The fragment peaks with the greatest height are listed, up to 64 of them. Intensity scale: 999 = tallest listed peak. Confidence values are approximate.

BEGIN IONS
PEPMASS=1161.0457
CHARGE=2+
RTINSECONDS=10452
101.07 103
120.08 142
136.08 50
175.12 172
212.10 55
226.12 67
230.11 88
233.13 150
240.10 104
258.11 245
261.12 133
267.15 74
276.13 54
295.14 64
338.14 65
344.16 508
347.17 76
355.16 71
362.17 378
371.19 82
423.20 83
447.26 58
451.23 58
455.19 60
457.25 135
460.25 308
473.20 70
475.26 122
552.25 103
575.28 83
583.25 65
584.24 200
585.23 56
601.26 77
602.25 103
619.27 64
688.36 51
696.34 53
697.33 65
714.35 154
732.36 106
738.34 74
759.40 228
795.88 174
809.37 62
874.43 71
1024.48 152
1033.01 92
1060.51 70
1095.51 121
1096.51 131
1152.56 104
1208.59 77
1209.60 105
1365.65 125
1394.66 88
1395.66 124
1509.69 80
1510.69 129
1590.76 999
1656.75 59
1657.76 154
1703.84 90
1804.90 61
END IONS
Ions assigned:
* 101.07 = imm(Q)
* 120.08 = imm(F)
* 175.12 = y1
* 267.15 = a2
* 295.14 = b2
* 423.20 = b3
* 451.23 = y3
* 552.25 = b4
* 738.34 = y6
* 809.37 = y7
* 1024.48 = y9
* 1095.51 = y10
* 1096.51 = y10 iso1
* 1208.59 = y11
* 1209.60 = y11 iso1
* 1394.66 = y13
* 1395.66 = y13 iso1
* 1509.69 = y14
* 1510.69 = y14 iso1
* 1656.75 = y15
Suggested sequence: FFQELFDGELASQASAEFER [90%]
Calculated monoisotopic mass: 2320.0648 Da | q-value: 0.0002 | Taxon: Gallus gallus

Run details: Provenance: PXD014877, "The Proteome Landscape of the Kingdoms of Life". Recorded for this sample: organism: Gallus gallus; fraction: high-pH fraction 7. Digested with trypsin. Tandem mass spectra were obtained on Q Exactive by means of HCD fragmentation.